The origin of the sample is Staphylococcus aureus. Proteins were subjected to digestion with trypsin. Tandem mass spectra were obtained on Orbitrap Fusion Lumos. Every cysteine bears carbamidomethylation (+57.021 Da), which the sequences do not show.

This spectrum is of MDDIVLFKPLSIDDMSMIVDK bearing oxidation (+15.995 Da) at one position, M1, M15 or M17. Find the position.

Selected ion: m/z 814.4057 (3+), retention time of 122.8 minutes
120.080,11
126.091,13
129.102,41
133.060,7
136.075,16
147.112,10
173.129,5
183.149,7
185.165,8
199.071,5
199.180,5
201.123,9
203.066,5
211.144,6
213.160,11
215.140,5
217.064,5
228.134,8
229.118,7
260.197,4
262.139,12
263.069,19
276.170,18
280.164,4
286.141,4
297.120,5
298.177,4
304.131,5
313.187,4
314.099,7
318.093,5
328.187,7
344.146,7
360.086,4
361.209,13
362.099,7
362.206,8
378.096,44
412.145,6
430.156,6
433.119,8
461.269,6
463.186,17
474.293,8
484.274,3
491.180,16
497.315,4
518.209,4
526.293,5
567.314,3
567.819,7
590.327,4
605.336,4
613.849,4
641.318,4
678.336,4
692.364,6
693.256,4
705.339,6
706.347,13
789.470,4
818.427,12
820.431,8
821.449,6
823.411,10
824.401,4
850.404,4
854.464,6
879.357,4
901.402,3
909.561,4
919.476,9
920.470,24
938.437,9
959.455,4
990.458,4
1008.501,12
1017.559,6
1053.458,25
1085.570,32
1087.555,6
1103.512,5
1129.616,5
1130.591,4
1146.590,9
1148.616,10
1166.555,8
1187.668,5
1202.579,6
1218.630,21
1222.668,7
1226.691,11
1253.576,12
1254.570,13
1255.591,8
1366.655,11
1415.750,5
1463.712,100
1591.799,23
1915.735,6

The site of modification is M1; the peptide is M[Oxidation]DDIVLFKPLSIDDMSMIVDK. Placement on M1 fits b3 at 378.096, y9 at 1053.458 and y13 at 1463.712; placement on M15 does not. M1 accounts for b3 at 378.096, y9 at 1053.458 and y13 at 1463.712, which M17 cannot do.

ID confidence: 99%
Interpreted peaks: 120.080: imm. F, 129.102: y1-18, 147.112: y1, 199.071: b2-64, 262.139: y2, 263.069: b2, 280.164: internal-PLS-18, 298.177: internal-PLS, 314.099: b3-64, 328.187: internal-DIV, 344.146: internal-DDI, 360.086: b3-18, 361.209: y3, 362.099: internal-DDM, 378.096: b3, 463.186: a4, 474.293: y4, 491.180: b4, 605.336: y5, 641.318: internal-PLSIDD, 692.364: y6, 823.411: y7, 850.404: b7, 938.437: y8, 1053.458: y9, 1166.555: y10, 1253.576: y11, 1254.570: y11 13C, 1366.655: y12, 1463.712: y13, 1591.799: y14